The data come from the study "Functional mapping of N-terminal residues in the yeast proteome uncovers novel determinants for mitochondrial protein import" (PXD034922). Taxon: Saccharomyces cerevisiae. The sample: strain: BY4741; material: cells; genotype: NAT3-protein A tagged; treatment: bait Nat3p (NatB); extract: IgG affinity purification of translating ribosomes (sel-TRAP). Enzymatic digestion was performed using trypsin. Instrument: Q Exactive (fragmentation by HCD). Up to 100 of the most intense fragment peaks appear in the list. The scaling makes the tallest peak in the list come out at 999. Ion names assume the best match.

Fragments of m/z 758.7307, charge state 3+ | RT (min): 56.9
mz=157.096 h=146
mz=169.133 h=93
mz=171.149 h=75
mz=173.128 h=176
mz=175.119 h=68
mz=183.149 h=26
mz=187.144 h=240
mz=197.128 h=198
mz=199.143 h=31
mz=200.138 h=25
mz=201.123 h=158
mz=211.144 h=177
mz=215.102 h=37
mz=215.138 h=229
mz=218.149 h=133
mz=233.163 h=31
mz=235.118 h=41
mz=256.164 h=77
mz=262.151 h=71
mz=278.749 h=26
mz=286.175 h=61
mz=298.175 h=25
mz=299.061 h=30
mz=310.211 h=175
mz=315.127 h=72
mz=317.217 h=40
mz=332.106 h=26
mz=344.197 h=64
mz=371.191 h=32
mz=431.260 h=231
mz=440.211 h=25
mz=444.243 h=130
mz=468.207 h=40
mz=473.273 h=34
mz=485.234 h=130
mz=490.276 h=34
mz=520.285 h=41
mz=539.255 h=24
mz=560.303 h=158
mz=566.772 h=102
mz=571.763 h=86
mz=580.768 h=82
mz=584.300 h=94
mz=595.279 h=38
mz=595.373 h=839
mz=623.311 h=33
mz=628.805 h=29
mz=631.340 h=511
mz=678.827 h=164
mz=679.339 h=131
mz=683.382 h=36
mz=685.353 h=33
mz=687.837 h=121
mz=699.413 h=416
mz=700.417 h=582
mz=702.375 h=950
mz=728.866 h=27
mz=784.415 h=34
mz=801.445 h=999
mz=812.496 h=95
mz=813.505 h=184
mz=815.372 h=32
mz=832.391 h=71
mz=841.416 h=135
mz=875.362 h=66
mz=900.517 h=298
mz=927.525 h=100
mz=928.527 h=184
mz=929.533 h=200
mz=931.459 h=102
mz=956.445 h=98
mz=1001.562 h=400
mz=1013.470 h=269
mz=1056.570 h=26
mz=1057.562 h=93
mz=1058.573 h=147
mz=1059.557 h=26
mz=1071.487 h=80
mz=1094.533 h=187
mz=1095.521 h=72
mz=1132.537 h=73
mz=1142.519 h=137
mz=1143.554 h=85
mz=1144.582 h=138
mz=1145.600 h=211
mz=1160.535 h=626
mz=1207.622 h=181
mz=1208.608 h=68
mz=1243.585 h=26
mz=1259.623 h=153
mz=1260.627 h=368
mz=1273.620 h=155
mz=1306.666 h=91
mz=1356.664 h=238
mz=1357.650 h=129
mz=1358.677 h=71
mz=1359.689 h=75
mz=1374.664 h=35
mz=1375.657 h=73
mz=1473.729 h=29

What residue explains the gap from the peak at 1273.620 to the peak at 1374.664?
Spacing 101.044 -> threonine (T), residue mass 101.048.

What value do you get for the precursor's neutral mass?
(m/z − 1.00728) × 3 = 2273.170 Da.

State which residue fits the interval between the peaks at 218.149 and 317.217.
The match is valine (V): gap 99.068, residue mass 99.068.

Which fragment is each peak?
218.15: y2 +AK, 317.22: y3 +V, 431.26: y4 +N, 560.30: y5 +E, 631.34: y6 +A, 702.38: y7 +A, 801.45: y8 +V, 900.52: y9 +V, 1001.56: y10 +T, 215.14: b2 +TL, 286.18: b3 +A, 520.29: b5 +PH, 841.42: b8 +GTY, 956.45: b9 +N[Deamidated], 1013.47: b10 +G, 1160.54: b11 +F, 580.77: b11^2+, 1273.62: b12 +I, 1374.66: b13 +T, 687.84: b13^2+, 1473.73: b14 +V, 200.14: y2-H2O, 201.12: y2-NH3, 685.35: y7-NH3, 784.42: y8-NH3, 197.13: b2-H2O, 1142.52: b11-H2O, 571.76: b11-H2O^2+, 628.81: b12-NH3^2+, 1356.66: b13-H2O, 1357.65: b13-NH3, 678.83: b13-H2O^2+, 187.14: a2, 1132.54: a11, 171.15: int. VV-CO, 199.14: int. VV, 235.12: int. PH, 315.13: int. AEN, 371.19: int. VAAE

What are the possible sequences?
TLAPHGTYN[Deamidated]GFITVVAAENVAK, 0.95